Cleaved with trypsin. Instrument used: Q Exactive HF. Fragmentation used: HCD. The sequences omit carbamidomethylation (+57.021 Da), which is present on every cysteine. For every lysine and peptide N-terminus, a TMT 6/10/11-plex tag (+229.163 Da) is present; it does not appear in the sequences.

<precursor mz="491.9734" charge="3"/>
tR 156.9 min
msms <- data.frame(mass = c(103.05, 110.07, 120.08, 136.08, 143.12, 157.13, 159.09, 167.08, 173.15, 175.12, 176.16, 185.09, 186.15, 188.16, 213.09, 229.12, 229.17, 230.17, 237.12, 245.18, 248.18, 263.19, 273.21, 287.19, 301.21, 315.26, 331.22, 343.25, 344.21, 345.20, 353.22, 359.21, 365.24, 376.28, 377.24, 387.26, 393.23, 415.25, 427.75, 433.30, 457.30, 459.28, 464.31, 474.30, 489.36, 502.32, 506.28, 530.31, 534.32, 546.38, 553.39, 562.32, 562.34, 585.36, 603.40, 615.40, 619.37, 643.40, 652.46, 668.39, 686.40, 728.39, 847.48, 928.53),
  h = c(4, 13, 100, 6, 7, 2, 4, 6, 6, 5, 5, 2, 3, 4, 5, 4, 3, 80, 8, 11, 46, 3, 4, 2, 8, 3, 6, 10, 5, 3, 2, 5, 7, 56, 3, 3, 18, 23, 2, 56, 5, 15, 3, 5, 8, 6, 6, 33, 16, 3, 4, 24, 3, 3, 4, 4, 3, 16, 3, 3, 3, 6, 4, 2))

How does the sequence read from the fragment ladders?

The precursor at m/z 491.9734 with charge 3+ has a neutral mass of 1472.898 Da.

The y ladder begins at 19.018 (water plus a proton) and is read from the C-terminus:
y1 376.28: +357.26 = K(+229.16)
y2 433.30: +57.02 = G
y3 546.38: +113.08 = L/I
y4 603.40: +57.02 = G
Delta (MH+ - last y): 870.51 = a gap, not read here

Starting from a proton (1.007), the b series reads from the N-terminus:
b1 331.22: +330.21 = T with the terminal +229.16
b2 459.28: +128.06 = Q
b3 530.31: +71.03 = A
b4 643.40: +113.09 = L/I
b(n) 928.53: +285.13 = a gap consistent with E + R, or V + W
From: last b ion; to: whole peptide (MH+ - H2O); difference: 527.37 = a gap, not read here

b 643.40 plus y 603.40 differs from the neutral mass plus two protons by 228.11 = a gap consistent with D + L/I, or E + V, or M + P

So far the sequence reads TQAL{228.11}GLGK, with masses in place of the unread parts. Any L could be I.

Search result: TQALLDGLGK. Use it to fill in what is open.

Gap 228.11 -> LD (228.111)
Its calculated mass is 1472.897 Da, and the precursor gives 1472.898.

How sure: 0.99
Explained peaks: 376.28 = y1 | 433.30 = y2 | 546.38 = y3 | 603.40 = y4 | 331.22 = b1 | 459.28 = b2 | 530.31 = b3 | 643.40 = b4 | 928.53 = b7 | 502.32 = a3 | 615.40 = a4 | 230.17 = intact tag